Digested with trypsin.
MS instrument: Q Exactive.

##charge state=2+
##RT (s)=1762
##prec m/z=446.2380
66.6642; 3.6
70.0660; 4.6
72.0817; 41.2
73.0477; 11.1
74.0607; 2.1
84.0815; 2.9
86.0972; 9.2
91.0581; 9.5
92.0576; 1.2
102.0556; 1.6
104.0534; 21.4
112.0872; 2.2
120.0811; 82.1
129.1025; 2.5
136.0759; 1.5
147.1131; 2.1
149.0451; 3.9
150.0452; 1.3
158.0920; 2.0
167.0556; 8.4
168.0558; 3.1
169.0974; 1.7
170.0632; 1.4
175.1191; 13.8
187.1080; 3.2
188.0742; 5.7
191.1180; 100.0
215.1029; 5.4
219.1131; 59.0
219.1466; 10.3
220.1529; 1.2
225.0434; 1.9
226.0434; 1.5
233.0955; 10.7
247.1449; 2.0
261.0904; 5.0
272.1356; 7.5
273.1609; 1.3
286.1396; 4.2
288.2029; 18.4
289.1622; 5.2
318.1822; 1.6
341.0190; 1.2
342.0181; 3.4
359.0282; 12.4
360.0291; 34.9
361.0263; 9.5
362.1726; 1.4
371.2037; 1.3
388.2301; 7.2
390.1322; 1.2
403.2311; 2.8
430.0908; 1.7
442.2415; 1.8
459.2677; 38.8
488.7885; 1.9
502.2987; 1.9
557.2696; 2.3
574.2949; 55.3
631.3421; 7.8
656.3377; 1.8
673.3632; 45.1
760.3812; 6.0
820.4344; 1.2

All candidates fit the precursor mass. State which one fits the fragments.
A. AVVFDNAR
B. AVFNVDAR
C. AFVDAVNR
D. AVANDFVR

C

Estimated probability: 99%
Peaks accounted for: 175.1191 y1; 289.1622 y2; 388.2301 y3; 459.2677 y4; 574.2949 y5; 673.3632 y6; 820.4344 y7; 219.1131 b2; 318.1822 b3; 158.0920 y1-NH3; 272.1356 y2-NH3; 371.2037 y3-NH3; 442.2415 y4-NH3; 557.2696 y5-NH3; 656.3377 y6-NH3; 191.1180 a2; 187.1080 int. VD-CO; 215.1029 int. VD; 247.1449 int. FV; 286.1396 int. VDA; 362.1726 int. FVD; 72.0817 imm V; 112.0872 imm R-NH3; 120.0811 imm F